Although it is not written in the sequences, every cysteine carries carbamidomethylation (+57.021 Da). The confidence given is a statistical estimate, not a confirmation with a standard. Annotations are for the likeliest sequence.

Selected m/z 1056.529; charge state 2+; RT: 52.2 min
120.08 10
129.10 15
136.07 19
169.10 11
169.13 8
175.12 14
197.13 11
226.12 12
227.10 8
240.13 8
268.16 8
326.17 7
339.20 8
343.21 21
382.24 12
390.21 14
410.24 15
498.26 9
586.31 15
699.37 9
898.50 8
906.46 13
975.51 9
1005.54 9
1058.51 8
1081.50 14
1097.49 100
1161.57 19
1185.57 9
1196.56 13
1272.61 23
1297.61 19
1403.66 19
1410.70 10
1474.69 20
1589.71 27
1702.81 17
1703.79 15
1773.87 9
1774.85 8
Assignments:
175.12,y1
226.12,int. GPA
240.13,int. PAA
268.16,b3
339.20,b4
343.21,y3
382.24,a5
410.24,b5
586.31,y5
1185.57,y10
1272.61,y11
1403.66,y12
1474.69,y13
1589.71,y14
1702.81,y15
1773.87,y16
Putative peptide: LGPAALDAMSEDELIGWPAR [confident, 99%]
Elemental formula: C93H146N24O30S | Monoisotopic mass: 2111.0357 Da | Intensity explained: 39% | Bonds covered: 11 of 19 | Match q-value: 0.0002 | Stretches of unproven order: L1-P3, E11-I15, G16-W17, P18-A19
Looks chimeric with: LKADAEAYLGEPVTEAVITVPAYFNDSQR, charge 3, m/z 1056.53; its peaks: y3 390.21, b9 975.51, y9 1097.49, b11 1161.57, y10 1196.56, y11 1297.61, y12 1410.70

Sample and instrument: Recorded for this sample: organism: human gut metagenome; material: feces (ex vivo cultured gut microbiota). Digestion of the proteins employed trypsin. Instrument used: Orbitrap Exploris 480. Fragmentation used: HCD.